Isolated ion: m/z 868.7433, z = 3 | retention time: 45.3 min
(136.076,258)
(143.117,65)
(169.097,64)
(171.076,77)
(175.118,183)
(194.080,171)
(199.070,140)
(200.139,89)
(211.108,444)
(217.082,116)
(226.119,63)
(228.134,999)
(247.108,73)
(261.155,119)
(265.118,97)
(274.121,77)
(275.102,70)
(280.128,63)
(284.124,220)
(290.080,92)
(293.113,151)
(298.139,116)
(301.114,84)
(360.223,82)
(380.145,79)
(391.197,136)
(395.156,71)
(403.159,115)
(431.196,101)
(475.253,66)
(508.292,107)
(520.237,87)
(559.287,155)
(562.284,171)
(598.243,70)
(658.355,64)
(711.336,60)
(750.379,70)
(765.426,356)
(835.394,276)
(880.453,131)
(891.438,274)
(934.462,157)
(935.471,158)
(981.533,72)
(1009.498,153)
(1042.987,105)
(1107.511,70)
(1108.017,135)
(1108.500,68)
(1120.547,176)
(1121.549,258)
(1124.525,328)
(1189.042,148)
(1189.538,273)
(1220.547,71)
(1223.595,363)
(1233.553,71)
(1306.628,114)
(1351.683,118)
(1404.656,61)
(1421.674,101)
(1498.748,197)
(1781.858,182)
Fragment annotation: 175.12 [y1 +R], 508.29 [y4 +YAV], 765.43 [y7 +GTV], 880.45 [y8 +D], 1009.50 [y9 +E], 1124.53 [y10 +D], 1223.60 [y11 +V], 1351.68 [y12 +K], 1498.75 [y13 +F], 1781.86 [y16 +PAD], 891.44 [y16++], 1042.99 [y19++ +SSE], 1107.51 [y20++ +E], 1189.04 [y21++ +Y], 228.13 [b2 +VQ], 391.20 [b3 +Y], 520.24 [b4 +E], 211.11 [b2-NH3], 200.14 [a2], 169.10 [int. PA], 199.07 [int. ES-H2O], 217.08 [int. ES], 265.12 [int. YE-CO], 275.10 [int. YE-H2O], 280.13 [int. EPA-H2O], 284.12 [int. PAD], 293.11 [int. YE], 298.14 [int. EPA], 380.15 [int. YES], 559.29 [int. PADFK], 658.36 [int. PADFKV], 136.08 [immonium Y], 1108.02 [y20++ isotope], 1189.54 [y21++ isotope]
Interpretation: VQYESSEPADFKVDEDGTVYAVR
Confidence in the match: 99%
Mods: none
Calculated monoisotopic mass: 2603.2027 Da
Error: +2.0 ppm
Explained intensity: 67%
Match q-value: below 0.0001
Residues whose order the peaks leave open: V1-Q2, S5-E7, P8-D10, G17-V19, Y20-V22

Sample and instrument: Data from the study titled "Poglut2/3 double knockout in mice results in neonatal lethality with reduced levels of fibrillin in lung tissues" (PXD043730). Sample from Mus musculus. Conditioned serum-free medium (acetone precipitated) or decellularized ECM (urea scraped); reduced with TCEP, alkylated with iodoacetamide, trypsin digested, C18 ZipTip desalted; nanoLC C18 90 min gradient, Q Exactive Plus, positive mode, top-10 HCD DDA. Digestion: trypsin. Ions fragmented via HCD.